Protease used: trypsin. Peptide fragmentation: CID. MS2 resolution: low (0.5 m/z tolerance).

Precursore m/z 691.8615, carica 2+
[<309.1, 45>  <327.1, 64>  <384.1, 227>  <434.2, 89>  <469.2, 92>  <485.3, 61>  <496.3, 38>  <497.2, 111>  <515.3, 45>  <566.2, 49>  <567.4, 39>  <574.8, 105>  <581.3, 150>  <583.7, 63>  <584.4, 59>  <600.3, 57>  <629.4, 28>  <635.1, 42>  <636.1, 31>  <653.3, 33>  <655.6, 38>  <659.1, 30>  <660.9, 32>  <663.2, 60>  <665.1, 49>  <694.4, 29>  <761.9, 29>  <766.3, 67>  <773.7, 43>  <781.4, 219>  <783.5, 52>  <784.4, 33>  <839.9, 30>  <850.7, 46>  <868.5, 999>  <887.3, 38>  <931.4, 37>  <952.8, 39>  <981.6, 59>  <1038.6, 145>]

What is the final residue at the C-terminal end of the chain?
Residue: lysine (K).

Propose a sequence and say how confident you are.
ESQGISSLFSSLK (99%)

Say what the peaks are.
{"y8": 868.5, "b4-H2O": 384.1, "y7": 781.4, "y5": 581.3, "y10": 1038.6, "b5-H2O": 497.2, "y11-H2O²⁺": 574.8, "y4": 434.2, "b3-H2O": 327.1, "y9": 981.6, "b5": 515.3, "b9-H2O": 931.4, "y6": 694.4}

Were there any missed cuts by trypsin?
Zero.

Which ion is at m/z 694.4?
m/z 694.4, ion y6, the last 6 residues (LFSSLK), charge 1+.

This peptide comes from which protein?
Voltage-gated delayed rectifier potassium channel KCNH1 (Kcnh1, Q60603, Mus musculus), residues 342 to 354; it is shared, with other genes numbering 1.